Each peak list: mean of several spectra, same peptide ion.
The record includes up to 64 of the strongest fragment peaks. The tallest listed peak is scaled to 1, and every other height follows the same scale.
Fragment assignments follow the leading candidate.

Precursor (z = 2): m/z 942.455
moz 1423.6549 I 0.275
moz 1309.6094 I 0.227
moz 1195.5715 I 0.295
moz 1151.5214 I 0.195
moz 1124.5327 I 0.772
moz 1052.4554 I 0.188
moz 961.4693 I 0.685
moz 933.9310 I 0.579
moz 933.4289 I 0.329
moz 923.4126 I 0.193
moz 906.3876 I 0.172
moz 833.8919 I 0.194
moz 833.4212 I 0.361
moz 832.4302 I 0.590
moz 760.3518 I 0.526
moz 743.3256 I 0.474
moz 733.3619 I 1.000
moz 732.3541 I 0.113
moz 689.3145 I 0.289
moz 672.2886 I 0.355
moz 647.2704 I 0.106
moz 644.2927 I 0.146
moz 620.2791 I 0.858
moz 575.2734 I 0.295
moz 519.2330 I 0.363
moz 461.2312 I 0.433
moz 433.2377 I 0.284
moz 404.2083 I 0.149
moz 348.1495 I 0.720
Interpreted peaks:
404.2083  y3 +QEK
519.2330  y4 +D
620.2791  y5 +T
733.3619  y6 +L
832.4302  y7 +V
961.4693  y8 +E
1124.5327  y9 +Y
1195.5715  y10 +A
1309.6094  y11 +N
1423.6549  y12 +N
348.1495  b3 +FAE
461.2312  b4 +I
575.2734  b5 +N
689.3145  b6 +N
760.3518  b7 +A
923.4126  b8 +Y
1052.4554  b9 +E
1151.5214  b10 +V
672.2886  b6-NH3
743.3256  b7-NH3
906.3876  b8-NH3
433.2377  a4
732.3541  a7
933.4289  parent-H2O++
933.9310  parent-NH3++
833.4212  y7 isotope
Sequence: FAEINNAYEVLTDQEK (confidence 0.99)
Modified residues: none; Molecular formula: C83H126N20O30; Calculated mass: 1882.8949 Da; Intensity explained: 96%; Bonds covered: 11 of 15; Order not fixed by the main ion series: F1-E3, Q14-K16

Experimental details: Origin (species): Zea mays. The method of fragmentation was CID.